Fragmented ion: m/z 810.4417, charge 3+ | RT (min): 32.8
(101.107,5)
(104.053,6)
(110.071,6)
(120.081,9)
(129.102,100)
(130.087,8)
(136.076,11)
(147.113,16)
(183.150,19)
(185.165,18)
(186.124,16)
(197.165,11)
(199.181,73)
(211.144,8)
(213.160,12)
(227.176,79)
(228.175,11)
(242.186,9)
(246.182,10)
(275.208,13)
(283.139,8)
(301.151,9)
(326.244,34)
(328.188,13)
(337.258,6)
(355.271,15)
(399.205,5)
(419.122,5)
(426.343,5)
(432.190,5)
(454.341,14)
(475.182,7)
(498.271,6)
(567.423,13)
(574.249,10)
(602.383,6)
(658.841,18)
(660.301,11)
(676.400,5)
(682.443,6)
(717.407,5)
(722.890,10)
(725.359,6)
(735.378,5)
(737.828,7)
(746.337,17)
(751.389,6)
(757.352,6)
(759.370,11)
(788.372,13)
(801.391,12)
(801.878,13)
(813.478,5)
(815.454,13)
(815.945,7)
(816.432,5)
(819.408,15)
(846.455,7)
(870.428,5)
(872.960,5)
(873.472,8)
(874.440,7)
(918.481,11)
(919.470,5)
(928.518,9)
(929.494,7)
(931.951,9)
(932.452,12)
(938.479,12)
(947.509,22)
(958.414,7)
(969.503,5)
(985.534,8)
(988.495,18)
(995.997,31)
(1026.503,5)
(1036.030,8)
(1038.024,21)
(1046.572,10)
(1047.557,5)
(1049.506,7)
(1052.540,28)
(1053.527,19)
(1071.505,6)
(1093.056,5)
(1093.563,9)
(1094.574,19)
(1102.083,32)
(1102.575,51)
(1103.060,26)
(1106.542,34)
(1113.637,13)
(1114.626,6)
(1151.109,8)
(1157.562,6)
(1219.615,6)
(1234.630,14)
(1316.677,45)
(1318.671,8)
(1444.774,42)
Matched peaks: {"y1 +K": 147.113, "y2 +K": 275.208, "y5 +DIV": 602.383, "y6 +D": 717.407, "y7 +E": 846.455, "y8 +T": 947.509, "y9 +V": 1046.572, "y11 +GM": 1234.630, "y13 +PI": 1444.774, "y13(2+)": 722.890, "y15(2+) +GK": 815.454, "y16(2+) +D": 872.960, "y17(2+) +M": 938.479, "y18(2+) +D": 995.997, "y19(2+) +L": 1052.540, "y20(2+) +V": 1102.083, "b2 +LI": 227.176, "b3 +V": 326.244, "b9": 985.534, "y1-H2O": 129.102, "y1-NH3": 130.087, "y8-H2O": 929.494, "y20-H2O(2+)": 1093.056, "y20-NH3(2+)": 1093.563, "a2": 199.181, "internal DGK": 301.151, "internal VLD": 328.188, "internal PIGM": 399.205, "internal DMDG": 419.122, "internal MDGK": 432.190, "immonium K": 101.107, "immonium M": 104.053}
Leading candidate: LIVLDMDGKPIGMVTEDDIVKK (99%)
Calculated mass: 2428.2957 Da; Error: +3.1 ppm; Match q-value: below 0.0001; Protein's organism: Methanococcus maripaludis; Neutral mass: 2428.303 Da

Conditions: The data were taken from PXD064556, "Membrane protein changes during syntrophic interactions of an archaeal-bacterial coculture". The study's record names Nitratidesulfovibrio vulgaris str. Hildenborough and Methanococcus maripaludis S2. The sample: treatment: monoculture; material: whole cells; medium: CCMA medium, anaerobic, 37 °C; time: stationary phase. Peptides were produced with trypsin as the protease. MS/MS on Orbitrap Exploris 480, fragmentation by HCD.